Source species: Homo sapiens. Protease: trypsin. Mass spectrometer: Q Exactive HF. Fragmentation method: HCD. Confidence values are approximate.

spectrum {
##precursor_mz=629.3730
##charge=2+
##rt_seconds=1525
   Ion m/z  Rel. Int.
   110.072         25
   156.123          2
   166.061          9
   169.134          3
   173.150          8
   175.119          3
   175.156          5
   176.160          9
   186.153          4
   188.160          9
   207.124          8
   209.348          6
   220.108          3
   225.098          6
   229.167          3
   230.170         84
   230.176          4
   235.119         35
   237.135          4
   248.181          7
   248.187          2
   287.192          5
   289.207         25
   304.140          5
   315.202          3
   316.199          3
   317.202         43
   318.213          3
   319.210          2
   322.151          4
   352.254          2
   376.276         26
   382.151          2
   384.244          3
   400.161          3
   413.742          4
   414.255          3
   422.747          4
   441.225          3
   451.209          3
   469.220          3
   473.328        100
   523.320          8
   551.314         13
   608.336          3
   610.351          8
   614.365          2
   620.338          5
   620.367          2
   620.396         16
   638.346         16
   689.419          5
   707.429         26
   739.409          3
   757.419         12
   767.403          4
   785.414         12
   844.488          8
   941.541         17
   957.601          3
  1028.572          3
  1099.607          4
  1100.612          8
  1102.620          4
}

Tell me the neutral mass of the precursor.
1256.731 Da, obtained as 2 × (m/z − 1.00728).

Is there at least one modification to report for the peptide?
Yes. To be listed: a TMT 6/10/11-plex tag on the N-terminus and a TMT 6/10/11-plex tag on K7.

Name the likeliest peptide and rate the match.
1. (+229.16)-SPHSFPK(+229.16) (almost certain)

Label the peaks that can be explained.
y2 at 473.33, intact tag at 230.17, b1 at 317.20, internal PH at 235.12, y1 at 376.28, y4 at 707.43, Imm-H at 110.07, a1 at 289.21, y6 at 941.54, y3 at 620.40, b4 at 638.35, b3 at 551.31, b5 at 785.41, a5 at 757.42, a4 at 610.35, y5 at 844.49, a3 at 523.32, internal PH-CO at 207.12, internal HS at 225.10, b4-H2O at 620.34, y4-H2O at 689.42, internal PHS-H2O at 304.14, y5-H2O²⁺ at 413.74, b5-H2O at 767.40, y5²⁺ at 422.75, internal PHS at 322.15, b2 at 414.26, internal PHSF at 469.22, prec-H2O²⁺ at 620.37

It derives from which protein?
Polypeptide N-acetylgalactosaminyltransferase 3 (GALNT3, Q14435), residues 421 to 427.

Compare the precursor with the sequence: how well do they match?
Theory gives m/z 629.3714; the error is then +2.5 ppm.

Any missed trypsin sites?
No.